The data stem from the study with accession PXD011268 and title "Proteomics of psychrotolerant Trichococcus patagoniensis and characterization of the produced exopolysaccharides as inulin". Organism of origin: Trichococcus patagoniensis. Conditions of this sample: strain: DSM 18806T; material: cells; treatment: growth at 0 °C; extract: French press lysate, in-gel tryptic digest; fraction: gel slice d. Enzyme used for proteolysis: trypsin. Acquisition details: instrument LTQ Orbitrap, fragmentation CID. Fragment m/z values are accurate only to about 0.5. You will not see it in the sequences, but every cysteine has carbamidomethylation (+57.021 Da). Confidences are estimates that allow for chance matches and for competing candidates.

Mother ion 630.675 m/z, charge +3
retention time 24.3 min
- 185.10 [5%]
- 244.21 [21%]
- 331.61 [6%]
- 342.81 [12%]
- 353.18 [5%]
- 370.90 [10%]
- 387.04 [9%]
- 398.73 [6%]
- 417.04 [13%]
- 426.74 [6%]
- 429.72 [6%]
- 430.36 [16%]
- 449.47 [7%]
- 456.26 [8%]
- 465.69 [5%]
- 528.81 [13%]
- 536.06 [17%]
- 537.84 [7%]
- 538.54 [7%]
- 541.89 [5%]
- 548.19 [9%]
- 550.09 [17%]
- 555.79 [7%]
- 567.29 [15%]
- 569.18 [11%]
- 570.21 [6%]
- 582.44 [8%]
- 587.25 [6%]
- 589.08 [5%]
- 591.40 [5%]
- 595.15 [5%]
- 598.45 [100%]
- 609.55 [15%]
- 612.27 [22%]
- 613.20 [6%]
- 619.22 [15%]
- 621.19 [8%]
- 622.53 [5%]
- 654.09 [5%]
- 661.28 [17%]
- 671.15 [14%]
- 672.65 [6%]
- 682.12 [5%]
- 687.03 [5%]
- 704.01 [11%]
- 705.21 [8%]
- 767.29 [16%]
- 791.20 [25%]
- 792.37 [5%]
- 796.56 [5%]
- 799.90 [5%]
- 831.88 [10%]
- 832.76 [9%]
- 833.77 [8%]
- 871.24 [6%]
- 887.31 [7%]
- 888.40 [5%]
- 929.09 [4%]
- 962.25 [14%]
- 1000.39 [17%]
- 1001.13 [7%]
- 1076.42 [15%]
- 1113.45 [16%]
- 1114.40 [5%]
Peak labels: 398.73 [b7++] | 548.19 [y5] | 550.09 [b10++] | 569.18 [b5] | 619.22 [y6] | 661.28 [y13++] | 767.29 [y15++] | 791.20 [y8] | 792.37 [y8 M+1] | 831.88 [y16++] | 1000.39 [b9] | 1076.42 [y11-H2O]
Hits:
1. IDKIVINM[+15.9949]GVGDAVSNTK: 99%
Molecular formula: C80H140N22O28S
Calculated mass: 1888.9928 Da
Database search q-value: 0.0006
Source protein: Large ribosomal subunit protein uL5 (rplE, A0A2T5IP92)
Location: 31-48
Organism: Trichococcus patagoniensis
Precursor neutral mass: 1889.003 Da